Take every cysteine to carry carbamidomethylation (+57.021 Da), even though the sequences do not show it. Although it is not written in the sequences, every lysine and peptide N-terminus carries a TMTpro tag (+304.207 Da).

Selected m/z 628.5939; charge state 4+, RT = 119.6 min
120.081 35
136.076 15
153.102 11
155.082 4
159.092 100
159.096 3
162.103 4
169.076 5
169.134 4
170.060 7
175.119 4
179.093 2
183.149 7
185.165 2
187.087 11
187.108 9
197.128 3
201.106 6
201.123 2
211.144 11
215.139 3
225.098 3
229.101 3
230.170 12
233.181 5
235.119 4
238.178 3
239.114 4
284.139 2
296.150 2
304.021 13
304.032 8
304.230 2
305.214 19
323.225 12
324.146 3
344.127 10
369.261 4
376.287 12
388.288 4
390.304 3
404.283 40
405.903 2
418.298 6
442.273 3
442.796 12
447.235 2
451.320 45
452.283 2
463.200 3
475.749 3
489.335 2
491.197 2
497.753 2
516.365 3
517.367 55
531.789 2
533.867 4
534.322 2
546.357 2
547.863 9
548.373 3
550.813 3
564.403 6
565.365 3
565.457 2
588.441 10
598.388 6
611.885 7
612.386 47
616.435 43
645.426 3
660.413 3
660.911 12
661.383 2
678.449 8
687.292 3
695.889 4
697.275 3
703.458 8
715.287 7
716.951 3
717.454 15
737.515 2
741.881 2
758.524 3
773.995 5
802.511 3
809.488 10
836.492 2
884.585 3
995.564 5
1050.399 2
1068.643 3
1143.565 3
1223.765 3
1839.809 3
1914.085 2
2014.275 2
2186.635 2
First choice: VLVWPMDFSHWMNIK
Confidence: 99%
Molecular formula: C107[13C]14H181N23[15N]4O26S2
Precursor mass error: +0.1 ppm
Matched intensity: 51%
Precursor neutral mass: 2510.346 Da
Stretches of unproven order: P5-H10
Fragment assignments: 120.081 F immonium; 159.092 W immonium; 201.106 internal PM-CO; 225.098 internal SH; 229.101 internal PM; 284.139 internal WP; 296.150 internal HW-CO; 305.214 whole tag; 324.146 internal HW; 344.127 internal PMD; 376.287 a1; 404.283 b1; 451.320 y1; 491.197 internal PMDF; 517.367 b2; 564.403 y2; 588.441 a3; 616.435 b3; 678.449 y3; 715.287 internal PMDFSH; 802.511 b4; 809.488 y4; 995.564 y5

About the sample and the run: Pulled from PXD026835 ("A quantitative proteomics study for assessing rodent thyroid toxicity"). The specimen is from Rattus norvegicus. Recorded for this sample: strain: Wistar (RjHan:WI), male; material: liver; fraction: 1. Protease used: trypsin. Setup: Q Exactive HF, HCD.